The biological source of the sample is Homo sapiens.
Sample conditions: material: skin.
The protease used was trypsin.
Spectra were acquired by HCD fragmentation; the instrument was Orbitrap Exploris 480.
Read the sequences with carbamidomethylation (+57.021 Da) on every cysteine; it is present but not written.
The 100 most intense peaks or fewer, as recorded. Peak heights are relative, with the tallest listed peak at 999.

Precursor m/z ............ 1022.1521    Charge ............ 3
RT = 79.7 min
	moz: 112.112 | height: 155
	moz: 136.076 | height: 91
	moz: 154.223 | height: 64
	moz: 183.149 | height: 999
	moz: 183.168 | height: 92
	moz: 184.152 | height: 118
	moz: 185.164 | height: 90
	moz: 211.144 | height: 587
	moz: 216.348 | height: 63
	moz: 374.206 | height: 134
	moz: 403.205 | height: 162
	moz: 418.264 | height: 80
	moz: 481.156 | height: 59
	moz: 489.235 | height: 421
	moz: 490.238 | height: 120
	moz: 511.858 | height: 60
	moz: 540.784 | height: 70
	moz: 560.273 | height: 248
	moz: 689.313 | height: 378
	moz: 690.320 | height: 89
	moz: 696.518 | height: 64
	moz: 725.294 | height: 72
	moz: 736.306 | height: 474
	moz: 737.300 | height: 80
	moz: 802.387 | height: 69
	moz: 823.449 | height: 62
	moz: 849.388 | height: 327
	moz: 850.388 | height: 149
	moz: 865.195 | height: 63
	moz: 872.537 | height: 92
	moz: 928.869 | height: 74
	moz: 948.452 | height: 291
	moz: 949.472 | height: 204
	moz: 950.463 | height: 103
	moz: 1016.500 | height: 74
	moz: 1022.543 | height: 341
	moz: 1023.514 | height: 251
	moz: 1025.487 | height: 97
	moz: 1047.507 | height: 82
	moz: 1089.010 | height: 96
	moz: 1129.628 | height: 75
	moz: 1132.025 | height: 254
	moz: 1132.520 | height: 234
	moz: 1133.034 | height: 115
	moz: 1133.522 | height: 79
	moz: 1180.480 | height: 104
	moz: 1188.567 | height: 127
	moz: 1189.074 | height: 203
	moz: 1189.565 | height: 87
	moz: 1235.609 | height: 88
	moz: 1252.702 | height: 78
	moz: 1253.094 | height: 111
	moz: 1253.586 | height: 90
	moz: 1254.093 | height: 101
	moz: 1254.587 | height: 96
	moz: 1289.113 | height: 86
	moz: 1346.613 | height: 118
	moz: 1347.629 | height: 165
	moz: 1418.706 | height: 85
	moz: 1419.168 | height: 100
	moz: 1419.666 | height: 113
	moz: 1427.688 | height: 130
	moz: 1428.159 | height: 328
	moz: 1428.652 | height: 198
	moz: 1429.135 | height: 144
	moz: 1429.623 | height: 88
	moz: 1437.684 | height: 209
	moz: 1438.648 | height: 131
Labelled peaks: 136.08: imm(Y), 183.15: a2, 184.15: a2 13C, 211.14: b2, 374.21: b3, 403.21: y3, 489.24: b4, 490.24: b4 13C, 560.27: b5, 689.31: b6, 690.32: b6 13C, 736.31: y6, 802.39: b7, 849.39: y7, 850.39: y7 13C, 948.45: y8, 1132.03: y20++, 1132.52: y20++ 13C, 1188.57: y21++, 1189.07: y21++ 13C, 1189.57: y21++ 13C2, 1235.61: y11, 1253.09: y22++, 1253.59: y22++ 13C, 1254.09: y22++ 13C2, 1254.59: y22++ 13C3, 1437.68: y13
Proposed peptide: [Delta:H(2)C(2)]-ALYDAELSQMQTHISDTSVVLSMDNNR (prob. 0.90)
Calculated mass: 3063.4277 Da
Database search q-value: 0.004
Order taken from the database: A1-L2, S8-I14, S15-D16, T17-V19, S22-D24, N25-R27